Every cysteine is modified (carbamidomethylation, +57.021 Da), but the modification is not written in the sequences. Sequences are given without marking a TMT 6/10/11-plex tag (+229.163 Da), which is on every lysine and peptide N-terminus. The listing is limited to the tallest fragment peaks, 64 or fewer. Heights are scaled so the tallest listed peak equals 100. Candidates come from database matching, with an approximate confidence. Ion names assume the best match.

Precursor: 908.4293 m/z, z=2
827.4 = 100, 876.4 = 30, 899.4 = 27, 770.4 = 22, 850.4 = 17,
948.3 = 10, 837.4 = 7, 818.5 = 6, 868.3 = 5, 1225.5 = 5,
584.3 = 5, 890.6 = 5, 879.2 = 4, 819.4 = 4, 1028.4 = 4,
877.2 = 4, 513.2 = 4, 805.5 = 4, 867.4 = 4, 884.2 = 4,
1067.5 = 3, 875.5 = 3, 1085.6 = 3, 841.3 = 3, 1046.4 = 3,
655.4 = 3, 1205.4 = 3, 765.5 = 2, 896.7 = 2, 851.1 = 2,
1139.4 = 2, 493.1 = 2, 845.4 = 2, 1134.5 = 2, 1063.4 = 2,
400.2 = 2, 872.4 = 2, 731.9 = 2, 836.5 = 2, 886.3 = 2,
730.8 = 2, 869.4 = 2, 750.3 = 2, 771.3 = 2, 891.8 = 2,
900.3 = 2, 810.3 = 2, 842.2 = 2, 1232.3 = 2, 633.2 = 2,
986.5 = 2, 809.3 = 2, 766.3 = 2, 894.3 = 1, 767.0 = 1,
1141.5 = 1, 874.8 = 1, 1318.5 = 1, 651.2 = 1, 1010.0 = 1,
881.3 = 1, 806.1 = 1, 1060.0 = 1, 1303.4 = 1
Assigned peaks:
* 493.1 = y4
* 1046.4 = y9
* 765.5 = y14++
* 400.2 = b2 +GI
* 513.2 = b3 +L
* 584.3 = b4 +A
* 655.4 = b5 +A
* 770.4 = b6 +D
* 986.5 = b8 +ES
* 1085.6 = b9 +V
* 633.2 = y6-H3PO4
* 819.4 = y8-H3PO4
* 948.3 = y9-H3PO4
* 1028.4 = y9-H2O
* 1063.4 = y10-H3PO4
* 1134.5 = y11-H3PO4
* 1205.4 = y12-H3PO4
* 1318.5 = y13-H3PO4
* 1067.5 = b9-H2O
* 1225.5 = b11-H3PO4
* 771.3 = b6 M+1
Candidates: {"GILAADESVGT[Phospho]M[Oxidation]GNR": "likely, 80%", "GILAADES[Phospho]VGTM[Oxidation]GNR": "long shot, 15%"}
The fragments leave the site open.
Protein match: Fructose-bisphosphate aldolase B (ALDOB, P05062); Location: 29-43

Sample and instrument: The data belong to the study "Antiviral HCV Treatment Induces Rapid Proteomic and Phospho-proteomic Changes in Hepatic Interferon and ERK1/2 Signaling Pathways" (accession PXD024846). In terms of species, the sample is from Homo sapiens. Sample conditions: material: liver biopsy; clinical group: chronic hepatitis C virus infection; treatment: before and after direct-acting antiviral therapy mixed in TMT plex. Instrument = Orbitrap Fusion. MS2 resolution: low (0.5 m/z tolerance).